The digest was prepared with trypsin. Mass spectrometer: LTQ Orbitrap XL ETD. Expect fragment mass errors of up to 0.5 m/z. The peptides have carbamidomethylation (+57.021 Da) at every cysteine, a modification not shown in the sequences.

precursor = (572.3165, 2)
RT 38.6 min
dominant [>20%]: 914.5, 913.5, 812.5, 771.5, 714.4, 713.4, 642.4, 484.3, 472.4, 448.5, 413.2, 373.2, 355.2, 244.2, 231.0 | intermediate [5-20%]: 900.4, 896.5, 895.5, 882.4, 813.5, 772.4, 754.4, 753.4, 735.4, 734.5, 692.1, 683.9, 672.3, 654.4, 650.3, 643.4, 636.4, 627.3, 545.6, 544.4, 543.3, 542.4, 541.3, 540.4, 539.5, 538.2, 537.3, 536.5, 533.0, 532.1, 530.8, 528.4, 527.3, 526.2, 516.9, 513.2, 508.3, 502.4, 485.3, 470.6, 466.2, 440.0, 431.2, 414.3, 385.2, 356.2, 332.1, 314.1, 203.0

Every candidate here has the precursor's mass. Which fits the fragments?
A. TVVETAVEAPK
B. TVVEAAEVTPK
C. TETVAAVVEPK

C (TETVAAVVEPK).

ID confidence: 0.99
Peak assignments: 231.0 = b2, 244.2 = y2, 314.1 = b3-H2O, 332.1 = b3, 355.2 = y3-H2O, 373.2 = y3, 413.2 = b4-H2O, 414.3 = b4-H2O isotope, 431.2 = b4, 472.4 = y4, 484.3 = b5-H2O, 485.3 = b5-H2O isotope, 502.4 = b5, 642.4 = y6, 643.4 = y6 isotope, 654.4 = b7-H2O, 672.3 = b7, 713.4 = y7, 714.4 = y7 isotope, 753.4 = b8-H2O, 771.5 = b8, 772.4 = b8 isotope, 812.5 = y8, 813.5 = y8 isotope, 900.4 = b9, 913.5 = y9, 914.5 = y9 isotope